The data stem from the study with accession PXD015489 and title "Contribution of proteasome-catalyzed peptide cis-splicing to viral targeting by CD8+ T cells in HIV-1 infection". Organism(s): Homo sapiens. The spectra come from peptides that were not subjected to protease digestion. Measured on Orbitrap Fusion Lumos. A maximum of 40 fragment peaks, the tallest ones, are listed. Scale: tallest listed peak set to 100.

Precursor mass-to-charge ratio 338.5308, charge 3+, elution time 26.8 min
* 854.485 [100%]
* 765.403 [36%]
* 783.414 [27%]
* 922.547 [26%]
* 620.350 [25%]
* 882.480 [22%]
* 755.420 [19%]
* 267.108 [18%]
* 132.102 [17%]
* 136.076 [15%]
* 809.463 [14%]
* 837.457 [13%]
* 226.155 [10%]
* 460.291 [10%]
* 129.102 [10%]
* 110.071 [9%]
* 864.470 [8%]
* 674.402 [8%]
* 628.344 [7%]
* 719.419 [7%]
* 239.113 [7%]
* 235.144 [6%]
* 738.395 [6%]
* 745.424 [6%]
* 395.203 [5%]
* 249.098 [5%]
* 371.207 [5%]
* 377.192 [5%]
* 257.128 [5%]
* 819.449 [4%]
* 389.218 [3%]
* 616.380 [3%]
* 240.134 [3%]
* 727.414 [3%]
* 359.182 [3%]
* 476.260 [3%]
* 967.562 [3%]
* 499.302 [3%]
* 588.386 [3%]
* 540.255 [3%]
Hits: {"HEKPKYVL": "99%"}
Modifications: none
Formula: C48H76N12O12
Calculated mass: 1012.5706 Da
Mass error: +0.0 ppm
Matched intensity: 68%
Bonds covered: 5 of 7
Observed mass: 1012.571 Da
Residues the ladder does not order: H1-E2, P4-K5
What each peak is: [(132.102, "y1"), (267.108, "b2"), (395.203, "b3"), (620.350, "b5"), (783.414, "b6"), (882.480, "b7"), (249.098, "b2-H2O"), (377.192, "b3-H2O"), (765.403, "b6-H2O"), (864.470, "b7-H2O"), (239.113, "a2"), (755.420, "a6"), (854.485, "a7"), (226.155, "KP internal"), (389.218, "PKY internal"), (110.071, "immonium H"), (136.076, "immonium Y")]